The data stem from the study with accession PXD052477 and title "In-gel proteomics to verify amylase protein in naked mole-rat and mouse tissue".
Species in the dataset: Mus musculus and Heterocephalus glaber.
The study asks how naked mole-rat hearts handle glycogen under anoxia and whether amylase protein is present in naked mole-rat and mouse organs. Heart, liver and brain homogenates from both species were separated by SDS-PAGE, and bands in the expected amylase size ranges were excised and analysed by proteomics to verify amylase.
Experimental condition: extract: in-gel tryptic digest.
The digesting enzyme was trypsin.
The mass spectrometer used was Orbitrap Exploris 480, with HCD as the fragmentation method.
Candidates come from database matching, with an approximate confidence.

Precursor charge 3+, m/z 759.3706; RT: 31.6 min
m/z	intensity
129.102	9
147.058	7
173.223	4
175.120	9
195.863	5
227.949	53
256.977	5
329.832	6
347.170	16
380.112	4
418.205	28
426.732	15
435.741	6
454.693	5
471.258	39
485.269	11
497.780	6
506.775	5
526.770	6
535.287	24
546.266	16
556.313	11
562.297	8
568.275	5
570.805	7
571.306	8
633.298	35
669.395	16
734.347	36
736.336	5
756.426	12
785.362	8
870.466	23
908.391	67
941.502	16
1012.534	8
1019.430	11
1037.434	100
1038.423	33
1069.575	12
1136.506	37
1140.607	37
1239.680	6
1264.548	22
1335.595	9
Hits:
#1 KVEGAALSNAAGAVEC(+71.04)TSQAGDR (90%)
Calculated monoisotopic mass: 2275.0863 Da | Precursor mass error: +1.6 ppm | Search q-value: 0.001 | Order not fixed by the main ion series: K1-A5, G21-D22
What each peak is:
129.102	9	none
147.058	7	none
173.223	4	none
175.120	9	y1
195.863	5	none
227.949	53	none
256.977	5	none
329.832	6	none
347.170	16	y3
380.112	4	none
418.205	28	y4
426.732	15	b9-H2O(2+)
435.741	6	b9(2+)
454.693	5	y8(2+)
471.258	39	b10(2+)
485.269	11	b5
497.780	6	none
506.775	5	b11(2+)
526.770	6	b12-NH3(2+)
535.287	24	b12(2+)
546.266	16	y5
556.313	11	b6
562.297	8	b13-NH3(2+)
568.275	5	none
570.805	7	b13(2+)
571.306	8	b13(2+) isotope
633.298	35	y6
669.395	16	b7
734.347	36	y7
736.336	5	none
756.426	12	b8
785.362	8	none
870.466	23	b9
908.391	67	y8
941.502	16	b10
1012.534	8	b11
1019.430	11	y9-H2O
1037.434	100	y9
1038.423	33	none
1069.575	12	b12
1136.506	37	y10
1140.607	37	b13
1239.680	6	b14
1264.548	22	y12
1335.595	9	y13